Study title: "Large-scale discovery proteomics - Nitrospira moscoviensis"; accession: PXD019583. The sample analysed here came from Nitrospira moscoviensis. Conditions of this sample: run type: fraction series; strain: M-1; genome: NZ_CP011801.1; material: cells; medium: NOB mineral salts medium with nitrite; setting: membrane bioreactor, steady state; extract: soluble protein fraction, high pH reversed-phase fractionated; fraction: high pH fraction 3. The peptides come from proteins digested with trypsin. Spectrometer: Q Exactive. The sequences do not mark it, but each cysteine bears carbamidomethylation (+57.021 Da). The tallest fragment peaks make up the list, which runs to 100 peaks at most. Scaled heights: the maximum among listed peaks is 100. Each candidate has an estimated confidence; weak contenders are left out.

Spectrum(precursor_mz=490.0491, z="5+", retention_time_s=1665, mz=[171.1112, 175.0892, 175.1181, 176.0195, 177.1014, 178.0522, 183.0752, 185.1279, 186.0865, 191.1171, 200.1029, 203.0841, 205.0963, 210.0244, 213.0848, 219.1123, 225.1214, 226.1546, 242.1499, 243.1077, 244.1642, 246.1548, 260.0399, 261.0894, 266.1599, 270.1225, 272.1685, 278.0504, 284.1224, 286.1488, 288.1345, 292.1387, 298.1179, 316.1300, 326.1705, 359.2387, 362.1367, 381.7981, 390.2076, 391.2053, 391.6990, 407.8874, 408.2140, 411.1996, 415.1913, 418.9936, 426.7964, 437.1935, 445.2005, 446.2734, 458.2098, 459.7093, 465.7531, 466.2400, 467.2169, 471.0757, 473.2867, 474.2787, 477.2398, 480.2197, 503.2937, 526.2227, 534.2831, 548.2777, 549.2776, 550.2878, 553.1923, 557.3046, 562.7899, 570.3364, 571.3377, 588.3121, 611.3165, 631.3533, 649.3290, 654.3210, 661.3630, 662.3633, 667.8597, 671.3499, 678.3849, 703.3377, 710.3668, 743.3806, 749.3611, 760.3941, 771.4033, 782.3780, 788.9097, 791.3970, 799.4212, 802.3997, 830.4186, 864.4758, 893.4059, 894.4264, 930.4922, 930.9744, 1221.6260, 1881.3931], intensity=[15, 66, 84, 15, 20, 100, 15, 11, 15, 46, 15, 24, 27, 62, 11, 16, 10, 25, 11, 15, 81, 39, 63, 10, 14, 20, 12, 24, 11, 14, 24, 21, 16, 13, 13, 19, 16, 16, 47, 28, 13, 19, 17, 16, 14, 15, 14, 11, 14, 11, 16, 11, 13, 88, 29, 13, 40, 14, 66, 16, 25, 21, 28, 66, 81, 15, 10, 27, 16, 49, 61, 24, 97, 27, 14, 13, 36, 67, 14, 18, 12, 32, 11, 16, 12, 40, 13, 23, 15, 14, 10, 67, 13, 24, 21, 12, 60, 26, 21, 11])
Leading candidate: MAQGAKPGEGGQLPGHKVDDNIAR (prob. 0.99)
PTMs: none; Molecular formula: C102H168N34O34S; Calculated monoisotopic mass: 2445.2183 Da; Intensity explained: 29%; Cleavages seen: 15 of 23; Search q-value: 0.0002; From protein: Glutamate synthase [NADPH] large chain (gltB, A0A0K2GHL8); Location: 959-982; Organism: Nitrospira moscoviensis
Fragment ions: 175.09 [a2], 175.12 [y1], 203.08 [b2], 243.11 [internal GGQ], 246.15 [y2], 284.12 [internal PGE], 286.15 [y5-NH3^2+], 292.14 [internal PGH], 359.24 [y3], 407.89 [y11^3+], 465.75 [y8^2+], 473.29 [y4], 526.22 [internal PGEGGQ], 534.28 [y9^2+], 562.79 [y10^2+], 588.31 [y5], 611.32 [y11^2+], 667.86 [y12^2+], 703.34 [y6], 760.39 [y14^2+], 788.91 [y15^2+], 802.40 [y7], 930.49 [y8], 1221.63 [y11]
Likely co-fragmented peptide: EWLASSGAR (2+, m/z 488.74): 316.13 [b2], 390.21 [y4], 477.24 [y5], 548.28 [y6], 661.36 [y7]